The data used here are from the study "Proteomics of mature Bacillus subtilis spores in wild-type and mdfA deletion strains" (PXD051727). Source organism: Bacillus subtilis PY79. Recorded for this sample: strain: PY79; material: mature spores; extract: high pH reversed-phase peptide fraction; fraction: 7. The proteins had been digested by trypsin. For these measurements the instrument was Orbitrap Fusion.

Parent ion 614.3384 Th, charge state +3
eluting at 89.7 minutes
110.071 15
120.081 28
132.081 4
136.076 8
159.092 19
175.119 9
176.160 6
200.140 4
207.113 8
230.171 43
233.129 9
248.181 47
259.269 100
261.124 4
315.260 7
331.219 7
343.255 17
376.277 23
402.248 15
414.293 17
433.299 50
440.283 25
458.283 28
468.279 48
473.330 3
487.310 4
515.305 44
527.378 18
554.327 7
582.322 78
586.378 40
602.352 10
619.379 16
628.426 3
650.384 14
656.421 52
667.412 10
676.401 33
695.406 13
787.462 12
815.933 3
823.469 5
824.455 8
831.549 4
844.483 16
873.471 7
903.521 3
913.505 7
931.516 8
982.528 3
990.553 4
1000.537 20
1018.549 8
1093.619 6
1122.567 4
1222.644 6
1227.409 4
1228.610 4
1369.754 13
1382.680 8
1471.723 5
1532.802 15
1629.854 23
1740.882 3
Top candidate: (+229.16)-LAIEMGSSFGWGK(+229.16)
ID confidence: very strong
Calculated monoisotopic mass: 1839.9959 Da | From protein: Transketolase (tkt, P45694) | Position in protein: 611-623 | Protein's organism: Bacillus subtilis | Measured neutral mass: 1839.993 Da | Stretches of unproven order: none
Assignments: 120.081 -> imm(F), 159.092 -> imm(W), 230.171 -> cleaved tag, 315.260 -> a1, 343.255 -> b1, 376.277 -> y1, 414.293 -> b2, 433.299 -> y2, 527.378 -> b3, 602.352 -> y3-NH3, 619.379 -> y3, 628.426 -> a4, 656.421 -> b4, 676.401 -> y4, 787.462 -> b5, 823.469 -> y5, 844.483 -> b6, 903.521 -> a7, 913.505 -> b7-H2O, 931.516 -> b7, 990.553 -> a8, 1000.537 -> b8-H2O, 1018.549 -> b8, 1222.644 -> b10